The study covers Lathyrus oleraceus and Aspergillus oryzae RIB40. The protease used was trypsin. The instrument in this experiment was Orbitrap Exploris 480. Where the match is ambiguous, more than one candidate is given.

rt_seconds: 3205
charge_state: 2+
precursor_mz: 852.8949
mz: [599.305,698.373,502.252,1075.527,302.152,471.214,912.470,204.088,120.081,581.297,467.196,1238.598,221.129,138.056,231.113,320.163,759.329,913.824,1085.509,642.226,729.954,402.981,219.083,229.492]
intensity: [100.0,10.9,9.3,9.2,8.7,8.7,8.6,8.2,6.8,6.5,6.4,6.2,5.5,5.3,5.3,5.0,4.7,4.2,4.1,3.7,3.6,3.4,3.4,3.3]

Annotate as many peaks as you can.
- y4, 502.252
- y5, 599.305
- y6, 698.373
- y8, 912.470
- y9, 1075.527
- y10, 1238.598
- b3, 320.163
- b4, 467.196
- y5-18, 581.297
- b2-18, 231.113
- b3-18, 302.152
- a2, 221.129
- immonium F, 120.081

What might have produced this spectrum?
FTAM(ox)YYDVVPPEEK (0.99)

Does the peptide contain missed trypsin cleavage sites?
No.

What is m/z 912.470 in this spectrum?
The ion y8 accounts for m/z 912.470: the last 8 residues (DVVPPEEK), charge 1+.